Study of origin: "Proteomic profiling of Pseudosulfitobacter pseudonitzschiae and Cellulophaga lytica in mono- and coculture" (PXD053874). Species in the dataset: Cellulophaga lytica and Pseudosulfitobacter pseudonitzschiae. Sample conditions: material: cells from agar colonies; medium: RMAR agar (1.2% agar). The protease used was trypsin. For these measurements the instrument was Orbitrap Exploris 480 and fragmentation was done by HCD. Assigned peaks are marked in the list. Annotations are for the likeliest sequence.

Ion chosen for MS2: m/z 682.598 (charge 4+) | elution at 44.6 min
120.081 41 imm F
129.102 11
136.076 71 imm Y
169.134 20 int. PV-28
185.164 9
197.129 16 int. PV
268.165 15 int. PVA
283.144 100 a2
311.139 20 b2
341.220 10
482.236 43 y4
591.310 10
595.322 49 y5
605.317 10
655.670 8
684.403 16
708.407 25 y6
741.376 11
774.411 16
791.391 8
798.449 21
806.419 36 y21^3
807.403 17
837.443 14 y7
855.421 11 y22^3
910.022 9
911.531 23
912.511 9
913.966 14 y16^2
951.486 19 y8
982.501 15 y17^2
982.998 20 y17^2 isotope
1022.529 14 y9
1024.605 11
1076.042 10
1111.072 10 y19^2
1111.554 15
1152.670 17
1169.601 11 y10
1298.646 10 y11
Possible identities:
1. YFPVAWHAELSKEFANELLSYGR, 0.99
Modifications: none
Molecular formula: C129H183N31O35
Bonds covered: 13 of 22
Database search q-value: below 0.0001
Taxon: Cellulophaga lytica
Order not fixed by the main ion series: P3-V4, A5-W6, A8-K12, S20-R23
Looks chimeric with: VLGAILNPADLLR/2 at m/z 682.92, with b4 341.220, y6 684.403, y7 798.449, y8 911.531, y11 1152.670